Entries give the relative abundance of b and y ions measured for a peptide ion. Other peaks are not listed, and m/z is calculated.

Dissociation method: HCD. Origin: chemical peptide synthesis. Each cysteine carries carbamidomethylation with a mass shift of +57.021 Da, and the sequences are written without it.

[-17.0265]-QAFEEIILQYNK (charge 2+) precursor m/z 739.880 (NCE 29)
147.113 13 "y1"
261.156 31 "y2"
330.145 41 "b3"
424.219 50 "y3"
459.187 43 "b4"
552.278 44 "y4"
588.230 89 "b5"
665.362 86 "y5"
701.314 54 "b6"
778.446 100 "y6"
814.398 19 "b7"
891.530 54 "y7"
1020.572 34 "y8"
1149.615 7 "y9"

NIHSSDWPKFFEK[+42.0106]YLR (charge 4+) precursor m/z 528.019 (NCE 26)
175.119 17 "y1"
228.134 2 "b2"
288.203 40 "y2"
311.190 11 "y4++"
365.193 8 "b3"
420.685 9 "b7++"
423.905 13 "y9+++"
451.266 100 "y3"
586.827 4 "y8++"
606.793 14 "b10++"
621.372 33 "y4"
627.981 10 "y14+++"
635.353 82 "y9++"
654.284 40 "b6"
680.328 17 "b11++"
744.849 30 "b12++"
750.414 3 "y5"
829.902 10 "b13++"
840.363 26 "b7"
897.483 3 "y6"
1044.551 9 "y7"

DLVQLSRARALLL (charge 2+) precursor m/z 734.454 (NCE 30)
132.102 3 "y1"
229.118 18 "b2"
245.186 10 "y2"
328.187 10 "b3"
358.270 2 "y3"
456.245 4 "b4"
506.835 2 "y9++"
520.304 13 "b9++"
555.823 4 "b10++"
569.329 2 "b5"
570.864 3 "y10++"
585.408 2 "y5"
612.365 7 "b11++"
620.398 9 "y11++"
656.445 5 "y6"
668.907 21 "b12++"
676.940 100 "y12++"
812.462 3 "b7"

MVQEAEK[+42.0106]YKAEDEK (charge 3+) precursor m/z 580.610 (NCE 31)
147.113 26 "y1"
231.116 35 "b2"
276.155 48 "y2"
526.767 7 "y8++"
591.262 37 "y5"
626.806 41 "y10++"
691.328 67 "y11++"
719.357 11 "y6"
755.357 100 "y12++"
804.891 47 "y13++"
882.420 29 "y7"
1181.568 6 "y9"

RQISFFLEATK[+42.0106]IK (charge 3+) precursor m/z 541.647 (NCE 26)
147.113 5 "y1"
260.197 7 "y2"
266.179 2 "y4++"
301.697 2 "y5++"
390.214 9 "b6++"
398.251 4 "b3"
422.761 7 "y7++"
430.302 8 "y3"
446.756 7 "b7++"
485.283 7 "b4"
496.295 2 "y8++"
511.277 6 "b8++"
531.350 25 "y4"
602.387 54 "y5"
632.352 64 "b5"
731.430 76 "y6"
779.420 100 "b6"
844.514 28 "y7"
892.504 27 "b7"
991.582 3 "y8"
1021.547 5 "b8"

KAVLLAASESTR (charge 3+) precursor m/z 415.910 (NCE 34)
175.119 35 "y1"
200.139 5 "b2"
263.192 1 "b5++"
276.167 12 "y2"
290.140 2 "y5++"
298.710 2 "b6++"
299.208 16 "b3"
363.199 100 "y3"
412.292 65 "b4"
492.241 76 "y4"
525.376 65 "b5"
579.273 100 "y5"
596.413 52 "b6"
650.310 44 "y6"
667.450 12 "b7"
721.348 17 "y7"
754.482 2 "b8"

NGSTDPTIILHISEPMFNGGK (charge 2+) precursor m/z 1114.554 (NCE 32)
147.113 6 "y1"
172.072 15 "b2"
204.134 6 "y2"
259.104 9 "b3"
261.156 31 "y3"
375.199 28 "y4"
475.178 19 "b5"
522.267 22 "y5"
608.793 2 "y11++"
653.308 7 "y6"
673.279 8 "b7"
721.877 4 "y13++"
750.360 100 "y7"
778.419 2 "y14++"
786.363 21 "b8"
877.469 66 "y16++"
879.403 11 "y8"
899.447 11 "b9"
934.982 4 "y17++"
966.435 54 "y9"
985.506 3 "y18++"
1012.531 9 "b10"
1057.533 5 "y20++"
1079.519 35 "y10"
1149.590 16 "b11"
1216.578 61 "y11"
1262.674 10 "b12"
1329.662 40 "y12"
1349.706 3 "b13"
1442.746 29 "y13"
1478.749 13 "b14"
1555.830 5 "y14"
1656.878 2 "y15"
1706.842 2 "b16"
1753.931 15 "y16"

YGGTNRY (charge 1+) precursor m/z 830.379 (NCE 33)
221.092 4 "b2"
278.114 3 "b3"
338.182 4 "y2"
379.161 3 "b4"
493.204 3 "b5"
610.294 2 "y5"
649.305 14 "b6"
667.316 100 "y6"